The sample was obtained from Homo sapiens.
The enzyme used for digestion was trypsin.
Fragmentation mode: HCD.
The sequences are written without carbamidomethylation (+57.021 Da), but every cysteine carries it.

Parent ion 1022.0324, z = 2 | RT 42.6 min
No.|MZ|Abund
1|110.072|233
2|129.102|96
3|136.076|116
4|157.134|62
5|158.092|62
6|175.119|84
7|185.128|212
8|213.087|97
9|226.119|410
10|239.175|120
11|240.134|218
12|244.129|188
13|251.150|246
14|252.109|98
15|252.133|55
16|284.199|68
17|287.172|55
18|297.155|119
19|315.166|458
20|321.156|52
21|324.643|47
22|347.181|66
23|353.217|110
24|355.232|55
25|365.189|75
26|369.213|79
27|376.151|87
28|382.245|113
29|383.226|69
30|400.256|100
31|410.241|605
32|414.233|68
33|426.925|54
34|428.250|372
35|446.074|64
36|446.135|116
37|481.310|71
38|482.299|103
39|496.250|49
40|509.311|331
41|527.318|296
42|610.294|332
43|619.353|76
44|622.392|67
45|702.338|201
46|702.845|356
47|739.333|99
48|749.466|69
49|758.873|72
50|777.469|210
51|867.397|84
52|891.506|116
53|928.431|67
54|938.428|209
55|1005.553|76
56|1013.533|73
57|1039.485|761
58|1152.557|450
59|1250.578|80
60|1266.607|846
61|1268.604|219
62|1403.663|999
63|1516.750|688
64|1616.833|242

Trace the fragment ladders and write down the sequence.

In neutral form, the 2+ precursor at m/z 1022.0324 has a mass of 2042.050 Da.

From the C-terminus, the y series, with water plus one proton (19.018) as its origin:
y1 175.119: +156.101 = R
y? 496.250: +321.131 = a gap, not read here
y? 610.294: +114.044 = N
y? 739.333: +129.039 = E
y? 867.397: +128.064 = Q
y? 938.428: +71.031 = A
y? 1039.485: +101.057 = T
y? 1152.557: +113.072 = L/I
y? 1266.607: +114.050 = N
y? 1403.663: +137.056 = H
y? 1516.750: +113.087 = L/I
From the last y ion to the whole peptide (MH+): 526.31 = a gap, not read here

b series, reading in from the N-terminus, initial value a proton (1.007):
b? 244.129: +243.122 = a gap, perhaps D + K, or R + S
b? 315.166: +71.037 = A
b? 428.250: +113.084 = L/I
b? 527.318: +99.068 = V
b? 777.469: +250.151 = a gap, perhaps H + L/I
b? 891.506: +114.037 = N

Result: {243.122}ALVLHNLTAQEN{321.131}R, incomplete where a mass is shown. Mass does not tell L from I, so L stands for either.

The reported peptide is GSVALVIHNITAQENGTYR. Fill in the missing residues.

Gap 243.122 -> GSV (243.122)
Gap 321.131 -> GTY (321.132)
Calculated mass 2042.055 Da; observed 2042.050 Da.

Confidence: 0.99
Assigned peaks:
  110.072 H immonium
  136.076 Y immonium
  157.134 int(AL-CO)
  158.092 y1-NH3
  175.119 y1
  185.128 int(AL)
  226.119 b3-H2O
  244.129 b3
  251.150 int(IH)
  252.109 int(HN)
  284.199 int(VAL)
  287.172 a4
  297.155 b4-H2O
  315.166 b4
  321.156 y2-NH3
  400.256 a5
  410.241 b5-H2O
  414.233 int(ITAQ)
  428.250 b5
  496.250 y4
  509.311 b6-H2O
  527.318 b6
  610.294 y5
  622.392 b7-H2O
  702.338 y12(2+)
  739.333 y6
  749.466 a8
  758.873 y13(2+)
  777.469 b8
  867.397 y7
  891.506 b9
  938.428 y8
  1039.485 y9
  1152.557 y10
  1266.607 y11
  1403.663 y12
  1516.750 y13